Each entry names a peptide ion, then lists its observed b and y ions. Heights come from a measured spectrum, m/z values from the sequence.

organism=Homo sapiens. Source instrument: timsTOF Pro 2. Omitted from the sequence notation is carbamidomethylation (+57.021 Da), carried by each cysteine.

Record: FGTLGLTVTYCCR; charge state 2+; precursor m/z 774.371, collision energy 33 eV
'306.145' '828' "b3"
'419.229' '854' "b4"
'476.250' '379' "b5"
'495.180' '866' "y3"
'589.334' '708' "b6"
'658.244' '544' "y4"
'690.382' '619' "b7"
'759.291' '613' "y5"
'789.451' '449' "b8"
'858.360' '734' "y6"
'890.498' '715' "b9"
'959.407' '999' "y7"
'1053.562' '449' "b10"
'1072.491' '430' "y8"
'1129.513' '544' "y9"
'1242.597' '183' "y10"

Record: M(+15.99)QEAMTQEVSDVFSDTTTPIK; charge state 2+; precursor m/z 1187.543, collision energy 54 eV
'357.250' '412' "y3"
'405.144' '999' "b3"
'458.297' '999' "y4"
'476.181' '831' "b4"
'607.221' '91' "b5"
'708.269' '300' "b6"
'775.420' '321' "y7"
'836.328' '636' "b7"
'862.452' '601' "y8"
'965.370' '63' "b8"
'1009.520' '726' "y9"
'1064.439' '622' "b9"
'1108.589' '440' "y10"
'1223.615' '559' "y11"
'1310.647' '377' "y12"
'1409.716' '335' "y13"
'1599.667' '63' "b14"

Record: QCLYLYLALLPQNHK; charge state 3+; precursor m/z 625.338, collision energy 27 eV
'289.096' '403' "b2"
'398.215' '192' "y3"
'402.181' '343' "b3"
'425.251' '400' "y7++"
'460.769' '350' "y8++"
'517.311' '117' "y9++"
'526.273' '173' "y4"
'565.244' '216' "b4"
'598.843' '448' "y10++"
'623.326' '999' "y5"
'655.385' '347' "y11++"
'678.328' '266' "b5"
'736.410' '451' "y6"
'736.917' '55' "y12++"
'793.459' '901' "y13++"
'841.391' '232' "b6"
'849.494' '376' "y7"
'864.451' '304' "b14++"
'873.474' '288' "y14++"
'920.531' '360' "y8"
'954.475' '292' "b7"
'1025.512' '271' "b8"
'1033.615' '225' "y9"
'1138.597' '259' "b9"
'1251.681' '127' "b10"